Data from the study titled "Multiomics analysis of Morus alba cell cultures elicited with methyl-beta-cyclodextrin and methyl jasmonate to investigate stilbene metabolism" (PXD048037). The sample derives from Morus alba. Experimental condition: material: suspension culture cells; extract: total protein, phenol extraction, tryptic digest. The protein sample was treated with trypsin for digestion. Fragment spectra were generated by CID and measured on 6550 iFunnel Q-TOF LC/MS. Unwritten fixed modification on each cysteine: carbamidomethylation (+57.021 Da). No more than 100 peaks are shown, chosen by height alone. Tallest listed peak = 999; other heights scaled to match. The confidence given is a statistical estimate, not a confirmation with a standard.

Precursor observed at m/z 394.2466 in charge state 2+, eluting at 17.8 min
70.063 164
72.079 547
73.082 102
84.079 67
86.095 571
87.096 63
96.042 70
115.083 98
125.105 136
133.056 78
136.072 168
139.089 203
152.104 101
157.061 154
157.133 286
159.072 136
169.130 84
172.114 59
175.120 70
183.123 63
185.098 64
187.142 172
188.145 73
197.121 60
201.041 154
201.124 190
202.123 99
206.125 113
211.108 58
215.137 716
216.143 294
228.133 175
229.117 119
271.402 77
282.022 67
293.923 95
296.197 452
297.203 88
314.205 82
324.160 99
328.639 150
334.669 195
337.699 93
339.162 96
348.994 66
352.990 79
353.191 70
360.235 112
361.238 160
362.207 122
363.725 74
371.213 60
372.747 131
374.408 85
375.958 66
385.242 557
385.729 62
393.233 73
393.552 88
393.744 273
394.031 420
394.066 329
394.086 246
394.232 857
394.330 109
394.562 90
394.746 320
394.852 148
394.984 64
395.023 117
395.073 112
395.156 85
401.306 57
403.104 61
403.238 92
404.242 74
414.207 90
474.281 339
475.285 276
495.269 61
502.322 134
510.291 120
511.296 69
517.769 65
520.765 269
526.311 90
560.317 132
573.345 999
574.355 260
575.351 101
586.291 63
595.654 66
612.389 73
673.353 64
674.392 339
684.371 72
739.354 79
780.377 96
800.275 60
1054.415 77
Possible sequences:
1) LTVAGK(carb)R [0.90]
PTMs: carbamylation on K6
Calculated monoisotopic mass: 786.4712 Da
Precursor error: +9.5 ppm
Intensity explained: 34%
Precursor neutral mass: 786.479 Da
Stretches of unproven order: G5-K6
What each peak is:
ion	m/z
immonium V	72.079
immonium V M+1	73.082
immonium L/I	86.095
y1	175.120
a2	187.142
b2	215.137
int(VAG)	228.133
b3-H2O	296.197
b3-H2O M+1	297.203
b3	314.205
y6^2	337.699
b4	385.242
precursor-NH3^2	385.729
y3	403.238
y4	474.281
y5	573.345
y6	674.392